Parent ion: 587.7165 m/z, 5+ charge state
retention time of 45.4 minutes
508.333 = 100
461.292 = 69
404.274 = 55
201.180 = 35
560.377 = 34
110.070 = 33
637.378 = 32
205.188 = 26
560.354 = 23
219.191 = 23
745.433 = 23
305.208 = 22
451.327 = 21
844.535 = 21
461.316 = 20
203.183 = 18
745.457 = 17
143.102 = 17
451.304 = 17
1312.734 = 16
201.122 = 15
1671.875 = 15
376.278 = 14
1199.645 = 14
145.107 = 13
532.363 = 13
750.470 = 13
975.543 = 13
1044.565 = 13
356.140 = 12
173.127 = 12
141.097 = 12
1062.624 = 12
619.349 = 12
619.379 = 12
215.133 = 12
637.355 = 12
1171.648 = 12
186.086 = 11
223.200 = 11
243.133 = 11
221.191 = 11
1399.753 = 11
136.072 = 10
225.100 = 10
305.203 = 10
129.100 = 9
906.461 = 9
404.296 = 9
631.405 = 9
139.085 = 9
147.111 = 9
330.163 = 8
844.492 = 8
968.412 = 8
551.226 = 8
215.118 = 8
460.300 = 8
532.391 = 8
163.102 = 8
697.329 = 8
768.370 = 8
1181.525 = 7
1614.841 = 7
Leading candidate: [+304.2054]-VGVANVMSHISTGGGASLELLEGK[+304.2054]
How sure: confident, 99%
Formula: C113[13C]14H216N34[15N]2O40S
Mass error: -21.9 ppm
Share of listed intensity explained: 62%
Fragment matches:
mz,ion
110.070,imm. H
173.127,int(IS-CO)
186.086,int(AN)
201.122,int(IS)
225.100,int(SH)
243.133,int(LE)
305.208,whole tag
330.163,int(SLE)
356.140,int(MSH)
376.278,a(1)
404.274,b(1)
451.327,y(1)
461.292,b(2)
508.333,y(2)
532.363,a(3)
560.377,b(3)
619.379,y(3)-H2O
631.405,b(4)
637.378,y(3)
745.457,b(5)
750.470,y(4)
844.535,b(6)
906.461,b(17)-H2O^2+
975.543,b(7)
1044.565,b(8)-H2O
1062.624,b(8)
1171.648,a(9)
1199.645,b(9)
1312.734,b(10)
1399.753,b(11)
1614.841,b(14)
1671.875,b(15)

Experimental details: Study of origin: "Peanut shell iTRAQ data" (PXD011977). Species sampled: Arachis hypogaea. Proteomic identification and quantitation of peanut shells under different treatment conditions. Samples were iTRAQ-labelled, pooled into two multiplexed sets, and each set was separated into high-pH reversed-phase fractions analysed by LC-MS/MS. Recorded for this sample: run type: fraction series; material: shell; extract: high-pH reversed-phase peptide fraction; itraq channels: mixed treatment conditions. Digestion protease: trypsin. Which instrument? TripleTOF 5600.